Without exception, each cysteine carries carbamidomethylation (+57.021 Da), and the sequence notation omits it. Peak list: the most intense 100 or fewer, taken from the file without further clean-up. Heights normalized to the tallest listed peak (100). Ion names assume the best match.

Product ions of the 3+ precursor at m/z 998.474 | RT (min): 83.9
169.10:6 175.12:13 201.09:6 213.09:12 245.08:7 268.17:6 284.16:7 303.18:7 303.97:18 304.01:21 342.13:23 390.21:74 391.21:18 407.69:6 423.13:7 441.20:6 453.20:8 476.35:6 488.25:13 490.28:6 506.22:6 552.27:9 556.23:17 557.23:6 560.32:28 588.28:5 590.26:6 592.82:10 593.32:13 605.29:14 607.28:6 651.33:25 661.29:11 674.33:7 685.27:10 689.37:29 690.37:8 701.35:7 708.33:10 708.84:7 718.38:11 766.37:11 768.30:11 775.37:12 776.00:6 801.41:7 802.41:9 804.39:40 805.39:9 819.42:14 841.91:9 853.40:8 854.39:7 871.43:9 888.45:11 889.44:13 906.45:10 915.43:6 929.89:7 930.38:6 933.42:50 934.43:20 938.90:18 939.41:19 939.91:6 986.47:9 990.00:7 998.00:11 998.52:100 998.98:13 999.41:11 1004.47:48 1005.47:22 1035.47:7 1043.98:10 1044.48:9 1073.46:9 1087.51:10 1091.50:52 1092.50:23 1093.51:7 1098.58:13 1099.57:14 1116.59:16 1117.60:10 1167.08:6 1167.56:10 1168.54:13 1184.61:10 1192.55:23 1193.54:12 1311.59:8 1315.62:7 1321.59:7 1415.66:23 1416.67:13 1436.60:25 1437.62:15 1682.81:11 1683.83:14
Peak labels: y1 +R = 175.12, y2 +Q = 303.18, y3 +S = 390.21, y5 +GI = 560.32, y7 +DE = 804.39, y8 +E = 933.42, y9 +A = 1004.47, y10 +S = 1091.50, y11 +T = 1192.55, y12 +E = 1321.59, y12(2+) = 661.29, y13 +D = 1436.60, y17(2+) = 938.90, y19(2+) +PL = 1043.98, y20(2+) +S = 1087.51, b5 = 605.29, b6 +L = 718.38, b7 +T = 819.42, b8 +S = 906.45, b10 +PL = 1116.59, y8-H2O = 915.43, y17-H2O(2+) = 929.89, y17-NH3(2+) = 930.38, y19-NH3(2+) = 1035.47, b5-NH3 = 588.28, b6-NH3 = 701.35, b7-H2O = 801.41, b7-NH3 = 802.41, b8-H2O = 888.45, b8-NH3 = 889.44, b9-NH3 = 986.47, b10-H2O = 1098.58, b10-NH3 = 1099.57, int AE = 201.09, int PD = 213.09, int DE = 245.08, int PDE = 342.13, int PDEV = 441.20, int LDNY = 506.22, int PLPDE = 552.27, int PDEVD = 556.23, int PLPDEV = 651.33, y3+i = 391.21, int PDEVD+i = 557.23, y7+i = 805.39, y8+i = 934.43, y17(2+)+i = 939.41, y17(2+)+2i = 939.91, y9+i = 1005.47, y19(2+)+i = 1044.48, y10+i = 1092.50, y10+2i = 1093.51, b10+i = 1117.60
Putative peptide: VLDNYLTSPLPDEVDETSAEDEGISQR as its M+1 isotope
Confidence: good, 90%
Mods: none; Measured neutral mass: 2992.400 Da (M+1 peak); Order not shown by the fragments: V1-Y5, P9-L10, P11-V14, D21-E22, G23-I24

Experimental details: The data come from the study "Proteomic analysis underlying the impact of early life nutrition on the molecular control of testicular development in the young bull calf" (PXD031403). The sample material stems from Bos taurus. Sample details: material: testes parenchyma. Cleavage enzyme: trypsin. Mass spectrometer: Q Exactive. Fragmentation method: HCD.